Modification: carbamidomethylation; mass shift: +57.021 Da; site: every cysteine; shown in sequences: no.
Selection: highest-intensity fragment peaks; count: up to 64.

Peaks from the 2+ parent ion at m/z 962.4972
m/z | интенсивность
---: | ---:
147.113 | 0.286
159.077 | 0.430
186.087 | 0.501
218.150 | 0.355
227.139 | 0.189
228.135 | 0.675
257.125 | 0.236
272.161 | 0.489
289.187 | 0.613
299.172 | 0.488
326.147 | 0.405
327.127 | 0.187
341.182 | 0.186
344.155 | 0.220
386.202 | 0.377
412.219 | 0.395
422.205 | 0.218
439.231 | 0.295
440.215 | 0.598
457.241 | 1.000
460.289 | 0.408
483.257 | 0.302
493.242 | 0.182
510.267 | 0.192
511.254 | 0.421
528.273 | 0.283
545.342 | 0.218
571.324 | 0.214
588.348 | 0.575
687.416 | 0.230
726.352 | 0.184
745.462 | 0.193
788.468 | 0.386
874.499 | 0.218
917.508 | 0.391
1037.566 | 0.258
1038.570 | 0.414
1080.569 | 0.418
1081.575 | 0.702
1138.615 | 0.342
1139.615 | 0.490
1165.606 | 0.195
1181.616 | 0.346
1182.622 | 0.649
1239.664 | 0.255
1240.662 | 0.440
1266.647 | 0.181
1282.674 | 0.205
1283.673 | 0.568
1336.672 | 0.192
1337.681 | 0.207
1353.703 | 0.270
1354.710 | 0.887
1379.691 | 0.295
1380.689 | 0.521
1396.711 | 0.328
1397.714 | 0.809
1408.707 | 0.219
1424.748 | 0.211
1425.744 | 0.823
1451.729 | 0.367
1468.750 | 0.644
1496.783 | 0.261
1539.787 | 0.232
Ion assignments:
147.113,y1 +K
218.150,y2 +A
289.187,y3 +A
460.289,y4 +K[Carbamyl]
588.348,y5 +Q
687.416,y6 +V
788.468,y7 +T
917.508,y8 +E
1080.569,y9 +Y
1181.616,y10 +T
1282.674,y11 +T
1396.711,y12 +N
159.077,b2 +SA
272.161,b3 +L
386.202,b4 +N
457.241,b5 +A
528.273,b6 +A
571.324,y5-NH3
1379.691,y12-NH3
439.231,b5-H2O
440.215,b5-NH3
510.267,b6-H2O
511.254,b6-NH3
257.125,int. NAA
299.172,int. ALN
Top hit: SALNAANTTYETVQK[Carbamyl]AAK
Assignment confidence: fairly confident, 90%
Formula: C81H134N24O30 | Calculated mass: 1922.9698 Da | Mass error: +5.2 ppm | Cleavages seen: 16 of 17 | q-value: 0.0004 | Residues whose order the peaks leave open: S1-A2

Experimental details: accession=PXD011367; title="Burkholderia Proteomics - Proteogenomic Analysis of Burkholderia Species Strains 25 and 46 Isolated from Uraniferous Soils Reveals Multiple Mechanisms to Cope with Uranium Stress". Species: Burkholderia sp. H5.7(2011). Recorded for this sample: strain: SRS-46; genome: SAMN08567954; material: cells; treatment: untreated (no uranium); dose: 0 µM uranium; time: 1 day; medium: 4 M medium with 0.04% yeast extract. Proteolytic enzyme: trypsin. Measurements were performed with Q Exactive as the instrument.